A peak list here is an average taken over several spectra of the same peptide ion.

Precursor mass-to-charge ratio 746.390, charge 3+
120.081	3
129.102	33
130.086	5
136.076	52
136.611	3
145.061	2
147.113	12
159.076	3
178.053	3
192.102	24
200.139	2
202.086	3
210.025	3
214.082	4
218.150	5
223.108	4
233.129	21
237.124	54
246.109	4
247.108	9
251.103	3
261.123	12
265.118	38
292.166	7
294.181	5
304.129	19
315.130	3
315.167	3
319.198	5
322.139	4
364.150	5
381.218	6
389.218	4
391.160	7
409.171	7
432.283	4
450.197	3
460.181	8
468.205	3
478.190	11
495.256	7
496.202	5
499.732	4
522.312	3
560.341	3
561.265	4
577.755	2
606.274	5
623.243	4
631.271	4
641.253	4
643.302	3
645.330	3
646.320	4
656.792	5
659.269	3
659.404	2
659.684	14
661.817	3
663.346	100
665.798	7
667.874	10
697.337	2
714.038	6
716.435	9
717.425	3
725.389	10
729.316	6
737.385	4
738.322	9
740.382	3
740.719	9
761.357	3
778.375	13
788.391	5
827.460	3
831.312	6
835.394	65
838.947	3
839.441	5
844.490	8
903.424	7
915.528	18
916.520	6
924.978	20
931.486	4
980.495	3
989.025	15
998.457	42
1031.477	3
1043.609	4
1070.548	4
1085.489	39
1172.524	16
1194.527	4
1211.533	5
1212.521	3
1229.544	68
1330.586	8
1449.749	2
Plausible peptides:
1. PYKGDNIN[Deamidated]GAYKAQGVQLTAK (0.99)
Modified residues: deamidation on N8
Formula: C99H157N27O32
Monoisotopic mass: 2236.1488 Da
Explained intensity: 33%
Bonds covered: 17 of 20
Peak labels:
| m/z | ion |
|---|---|
| 147.113 | y1 |
| 218.150 | y2 |
| 319.198 | y3 |
| 432.283 | y4 |
| 560.341 | y5 |
| 659.404 | y6 |
| 716.435 | y7 |
| 844.490 | y8 |
| 915.528 | y9 |
| 1043.609 | y10 |
| 522.312 | y10^2 |
| 667.874 | y13^2 |
| 1449.749 | y14 |
| 725.389 | y14^2 |
| 838.947 | y16^2 |
| 924.978 | y18^2 |
| 989.025 | y19^2 |
| 659.684 | y19^3 |
| 1070.548 | y20^2 |
| 714.038 | y20^3 |
| 261.123 | b2 |
| 389.218 | b3 |
| 561.265 | b5 |
| 788.391 | b7 |
| 903.424 | b8 |
| 1031.477 | b10 |
| 1194.527 | b11 |
| 661.817 | b12^2 |
| 697.337 | b13^2 |
| 761.357 | b14^2 |
| 129.102 | y1-H2O |
| 130.086 | y1-NH3 |
| 200.139 | y2-H2O |
| 827.460 | y8-NH3 |
| 980.495 | y19-NH3^2 |
| 233.129 | a2 |
| 740.382 | precursor-H2O^3 |
| 740.719 | precursor-NH3^3 |
| 136.076 | immonium Y |
| 839.441 | y16^2+i |
| 916.520 | y9+i |

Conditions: Sample origin: Escherichia coli. Ion dissociation was performed by HCD.